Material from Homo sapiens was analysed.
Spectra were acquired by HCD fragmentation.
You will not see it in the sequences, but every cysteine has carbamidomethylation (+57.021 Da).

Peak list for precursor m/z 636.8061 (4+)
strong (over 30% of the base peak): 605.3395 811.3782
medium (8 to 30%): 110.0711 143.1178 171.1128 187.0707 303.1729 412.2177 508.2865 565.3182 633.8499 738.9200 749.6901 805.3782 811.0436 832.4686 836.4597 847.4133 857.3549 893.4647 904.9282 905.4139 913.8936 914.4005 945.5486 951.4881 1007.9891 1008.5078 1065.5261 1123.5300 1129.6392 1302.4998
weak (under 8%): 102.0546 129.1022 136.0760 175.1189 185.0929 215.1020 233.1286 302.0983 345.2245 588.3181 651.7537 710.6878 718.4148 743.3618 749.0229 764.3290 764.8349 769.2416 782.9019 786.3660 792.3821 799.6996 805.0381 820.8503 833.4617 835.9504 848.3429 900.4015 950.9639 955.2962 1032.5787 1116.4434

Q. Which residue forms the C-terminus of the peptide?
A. Arginine, symbol R.

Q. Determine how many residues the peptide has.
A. A total of 23 residues.

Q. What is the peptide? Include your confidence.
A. IGEDDNDDGHPLHPSLNIPYGIR
Estimated confidence: very strong, 99%

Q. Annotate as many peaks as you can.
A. 175.1189 y1+, 345.2245 y3+, 508.2865 y4+, 605.3395 y5+, 303.1729 y5++, 718.4148 y6+, 832.4686 y7+, 945.5486 y8+, 1032.5787 y9+, 1129.6392 y10+, 565.3182 y10++, 633.8499 y11++, 738.9200 y13++, 835.9504 y15++, 893.4647 y16++, 1007.9891 y18++, 1065.5261 y19++, 710.6878 y19+++, 749.0229 y20+++, 811.0436 y22+++, 171.1128 b2+, 913.8936 b17++, 588.3181 y5-NH3+, 143.1178 a2+, 185.0929 PS internal, 187.0707 GE internal, 302.0983 GED internal, 412.2177 PSLN internal, 102.0546 immonium E, 110.0711 immonium H, 136.0760 immonium Y, 811.3782 y22+++ isotope, 914.4005 b17++ isotope